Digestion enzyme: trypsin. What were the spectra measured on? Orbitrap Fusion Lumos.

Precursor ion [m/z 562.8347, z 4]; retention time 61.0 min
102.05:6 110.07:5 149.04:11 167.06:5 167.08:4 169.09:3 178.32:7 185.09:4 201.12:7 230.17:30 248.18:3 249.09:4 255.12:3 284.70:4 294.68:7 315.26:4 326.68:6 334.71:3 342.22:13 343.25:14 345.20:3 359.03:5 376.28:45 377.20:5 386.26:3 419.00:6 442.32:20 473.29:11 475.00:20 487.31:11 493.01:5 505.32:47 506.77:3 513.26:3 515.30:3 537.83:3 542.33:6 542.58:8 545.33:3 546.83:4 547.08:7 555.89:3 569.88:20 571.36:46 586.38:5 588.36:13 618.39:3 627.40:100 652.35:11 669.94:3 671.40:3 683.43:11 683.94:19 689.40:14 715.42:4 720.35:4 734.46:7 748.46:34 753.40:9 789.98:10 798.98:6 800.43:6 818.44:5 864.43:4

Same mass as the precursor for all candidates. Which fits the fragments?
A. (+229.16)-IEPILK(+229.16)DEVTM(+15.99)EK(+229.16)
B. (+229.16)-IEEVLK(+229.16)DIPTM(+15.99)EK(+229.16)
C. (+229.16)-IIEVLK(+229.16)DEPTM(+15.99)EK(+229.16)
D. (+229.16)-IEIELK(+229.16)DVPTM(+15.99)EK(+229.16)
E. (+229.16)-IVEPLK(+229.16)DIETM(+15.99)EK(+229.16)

The answer is E.

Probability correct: 99%
Annotated peaks: 376.28 y1, 505.32 y2, 652.35 y3, 326.68 y3^2, 753.40 y4, 377.20 y4^2, 343.25 b1, 442.32 b2, 571.36 b3, 569.88 b6^2, 627.40 b7^2, 683.94 b8^2, 748.46 b9^2, 798.98 b10^2, 487.31 y2-H2O, 588.36 y3-CH4SO, 294.68 y3-CH4SO^2, 689.40 y4-CH4SO, 345.20 y4-CH4SO^2, 818.44 y5-CH4SO, 864.43 y5-H2O, 618.39 b7-H2O^2, 789.98 b10-H2O^2, 315.26 a1, 546.83 prec-CH4SO^4, 249.09 internal TM(+15.99), 473.29 internal K(+229.16)D, 586.38 internal LK(+229.16)D, 683.43 internal PLK(+229.16)D, 715.42 internal K(+229.16)DIE, 102.05 imm E, 230.17 tag ion, 547.08 prec-CH4SO^4 iso1